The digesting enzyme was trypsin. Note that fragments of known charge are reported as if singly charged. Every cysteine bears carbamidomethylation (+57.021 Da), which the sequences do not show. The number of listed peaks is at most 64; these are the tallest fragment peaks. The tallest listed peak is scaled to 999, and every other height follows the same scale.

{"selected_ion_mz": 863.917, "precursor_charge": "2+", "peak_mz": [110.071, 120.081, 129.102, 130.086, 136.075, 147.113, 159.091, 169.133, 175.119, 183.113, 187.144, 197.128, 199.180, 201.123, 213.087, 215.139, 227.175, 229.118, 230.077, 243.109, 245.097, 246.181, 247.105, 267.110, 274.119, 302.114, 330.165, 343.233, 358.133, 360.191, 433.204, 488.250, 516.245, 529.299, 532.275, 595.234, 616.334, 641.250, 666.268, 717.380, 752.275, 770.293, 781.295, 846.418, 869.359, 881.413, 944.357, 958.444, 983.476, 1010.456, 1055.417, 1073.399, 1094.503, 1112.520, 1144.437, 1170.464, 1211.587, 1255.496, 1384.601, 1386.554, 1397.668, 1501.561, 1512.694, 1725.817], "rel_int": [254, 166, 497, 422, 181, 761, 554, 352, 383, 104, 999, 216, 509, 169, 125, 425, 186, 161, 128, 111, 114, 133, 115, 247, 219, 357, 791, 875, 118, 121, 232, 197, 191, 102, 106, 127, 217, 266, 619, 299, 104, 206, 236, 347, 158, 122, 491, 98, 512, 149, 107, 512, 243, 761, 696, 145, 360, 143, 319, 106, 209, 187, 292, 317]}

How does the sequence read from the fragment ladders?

At charge 2+, a precursor m/z of 863.917 gives a neutral mass of 1725.819 Da.

y-ion ladder, read starting at the C-terminus, from H2O plus a proton (19.018):
y1 147.113: +128.095 = K
y2 246.181: +99.068 = V
y3 343.233: +97.052 = P
y 529.299: +186.066 = a gap that fits W, or A + D, or E + G (order open)
y 616.334: +87.035 = S
y 717.380: +101.046 = T
y 846.418: +129.038 = E
y 983.476: +137.058 = H
y 1112.520: +129.044 = E
y 1211.587: +99.067 = V
y 1397.668: +186.081 = W
y 1512.694: +115.026 = D
From the end of the y ladder to the whole peptide (MH+): 214.13 = a gap that fits L/I + T (order open)

b ions read from the N-terminal end; the starting point is a proton (1.007):
b2 215.139: +214.132 = a gap that fits L/I + T (order open)
b3 330.165: +115.026 = D
b4 516.245: +186.080 = W
b 881.413: +365.168 = a gap that this step does not resolve
b 1010.456: +129.043 = E
b 1384.601: +374.145 = a gap that this step does not resolve
What remains between the final b ion and the whole peptide (MH+, less water)? 324.22 = a gap that this step does not resolve

Partial sequence: [214.132]DWVEHETS[186.066]PVK.

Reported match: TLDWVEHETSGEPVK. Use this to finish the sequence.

- TL: calculated 214.132, observed 214.132
- GE: calculated 186.064, observed 186.066
The whole peptide comes to 1725.821 Da, against 1725.819 measured.

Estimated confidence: near certain
Identified fragments: 110.07 = Imm-H; 129.10 = y1-H2O+; 130.09 = y1-NH3+; 147.11 = y1+; 159.09 = Imm-W; 187.14 = a2+; 197.13 = b2-H2O+; 201.12 = internal LD-CO; 215.14 = b2+; 229.12 = internal LD; 246.18 = y2+; 267.11 = internal EH; 274.12 = internal DW-CO; 302.11 = internal DW; 330.17 = b3+; 343.23 = y3+; 488.25 = a4+; 516.25 = b4+; 529.30 = y5+; 616.33 = y6+; 717.38 = y7+; 846.42 = y8+; 881.41 = b7+; 983.48 = y9+; 1010.46 = b8+; 1094.50 = y10-H2O+; 1112.52 = y10+; 1211.59 = y11+; 1384.60 = b12+; 1397.67 = y12+; 1512.69 = y13+